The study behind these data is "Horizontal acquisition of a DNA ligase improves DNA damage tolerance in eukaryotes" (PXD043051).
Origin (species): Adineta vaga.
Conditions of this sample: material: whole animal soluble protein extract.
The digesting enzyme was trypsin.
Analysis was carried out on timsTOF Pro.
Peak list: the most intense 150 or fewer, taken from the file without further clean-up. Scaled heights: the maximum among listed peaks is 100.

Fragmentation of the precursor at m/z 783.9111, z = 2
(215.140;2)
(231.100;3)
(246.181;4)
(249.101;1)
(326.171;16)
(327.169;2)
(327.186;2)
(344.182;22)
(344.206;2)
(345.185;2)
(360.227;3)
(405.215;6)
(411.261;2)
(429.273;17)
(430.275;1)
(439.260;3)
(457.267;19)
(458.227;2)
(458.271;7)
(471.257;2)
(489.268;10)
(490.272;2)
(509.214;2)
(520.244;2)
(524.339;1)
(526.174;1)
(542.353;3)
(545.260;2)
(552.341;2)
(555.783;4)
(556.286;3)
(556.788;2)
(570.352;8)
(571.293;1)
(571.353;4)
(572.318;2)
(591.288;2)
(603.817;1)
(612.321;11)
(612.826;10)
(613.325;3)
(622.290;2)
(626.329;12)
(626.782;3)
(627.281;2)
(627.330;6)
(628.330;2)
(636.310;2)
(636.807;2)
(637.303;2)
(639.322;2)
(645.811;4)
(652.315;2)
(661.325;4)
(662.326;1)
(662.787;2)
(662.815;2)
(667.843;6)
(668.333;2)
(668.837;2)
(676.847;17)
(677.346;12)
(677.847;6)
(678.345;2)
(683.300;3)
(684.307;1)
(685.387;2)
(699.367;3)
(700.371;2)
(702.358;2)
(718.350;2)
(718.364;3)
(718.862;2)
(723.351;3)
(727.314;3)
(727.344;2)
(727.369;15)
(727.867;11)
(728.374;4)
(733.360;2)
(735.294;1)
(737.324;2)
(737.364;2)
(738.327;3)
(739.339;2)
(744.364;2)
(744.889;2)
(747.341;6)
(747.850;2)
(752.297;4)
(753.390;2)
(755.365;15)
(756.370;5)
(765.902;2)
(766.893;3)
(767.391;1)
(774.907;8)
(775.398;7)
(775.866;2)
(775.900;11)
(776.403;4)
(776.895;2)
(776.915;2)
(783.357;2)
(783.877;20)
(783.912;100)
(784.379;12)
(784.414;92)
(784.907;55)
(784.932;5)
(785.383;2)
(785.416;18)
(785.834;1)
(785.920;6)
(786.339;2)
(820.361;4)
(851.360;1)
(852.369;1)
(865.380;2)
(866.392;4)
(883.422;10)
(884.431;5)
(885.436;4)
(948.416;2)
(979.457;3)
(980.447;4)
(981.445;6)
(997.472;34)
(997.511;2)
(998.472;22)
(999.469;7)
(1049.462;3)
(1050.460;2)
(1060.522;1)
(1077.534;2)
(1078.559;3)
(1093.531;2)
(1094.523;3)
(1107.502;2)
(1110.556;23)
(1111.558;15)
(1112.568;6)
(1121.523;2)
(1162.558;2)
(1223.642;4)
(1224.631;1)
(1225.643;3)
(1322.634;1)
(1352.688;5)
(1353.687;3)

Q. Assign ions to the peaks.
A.
| m/z | ion |
|---|---|
| 246.18 | y2 +VK |
| 360.23 | y3 +N |
| 489.27 | y4 +E |
| 626.33 | y5 +H |
| 755.37 | y6 +E |
| 883.42 | y7 +Q |
| 997.47 | y8 +N |
| 1110.56 | y9 +I |
| 555.78 | y9++ |
| 1223.64 | y10 +I |
| 612.32 | y10++ |
| 1352.69 | y11 +E |
| 676.85 | y11++ |
| 727.37 | y12++ +T |
| 215.14 | b2 +LT |
| 344.18 | b3 +E |
| 457.27 | b4 +I |
| 570.35 | b5 +I |
| 1078.56 | b9 |
| 661.33 | b11++ +EN |
| 471.26 | y4-H2O |
| 737.36 | y6-H2O |
| 979.46 | y8-H2O |
| 980.45 | y8-NH3 |
| 1093.53 | y9-NH3 |
| 603.82 | y10-NH3++ |
| 667.84 | y11-H2O++ |
| 668.33 | y11-NH3++ |
| 718.36 | y12-H2O++ |
| 326.17 | b3-H2O |
| 439.26 | b4-H2O |
| 552.34 | b5-H2O |
| 652.32 | b11-H2O++ |
| 429.27 | a4 |
| 542.35 | a5 |
| 774.91 | precursor-H2O++ |
| 775.40 | precursor-NH3++ |
| 783.91 | precursor++ |
| 231.10 | int TE |
| 509.21 | int NQEH |
| 345.19 | b3 13C |
| 430.28 | a4 13C |
| 458.27 | b4 13C |
| 490.27 | y4 13C |
| 556.29 | y9++ 13C |
| 556.79 | y9++ 13C2 |
| 571.35 | b5 13C |
| 612.83 | y10++ 13C |
| 613.33 | y10++ 13C2 |
| 627.33 | y5 13C |
| 628.33 | y5 13C2 |
| 668.84 | y11-NH3++ 13C |
| 677.35 | y11++ 13C |
| 677.85 | y11++ 13C2 |
| 678.35 | y11++ 13C3 |
| 718.86 | y12-H2O++ 13C |
| 727.87 | y12++ 13C |
| 728.37 | y12++ 13C2 |
| 756.37 | y6 13C |
| 775.90 | precursor-NH3++ 13C |
| 776.40 | precursor-NH3++ 13C2 |
| 784.41 | precursor++ 13C |
| 884.43 | y7 13C |
| 885.44 | y7 13C2 |
| 998.47 | y8 13C |
| 999.47 | y8 13C2 |
| 1111.56 | y9 13C |
| 1112.57 | y9 13C2 |
| 1353.69 | y11 13C |

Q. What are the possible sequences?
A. LTEIINQEHENVK - almost certain, 99%
Probably co-isolated: LYQLTQHYEESR (2+), giving b3 405.22, y5 683.30, y6 820.36, y7 948.42, y8 1049.46, y9 1162.56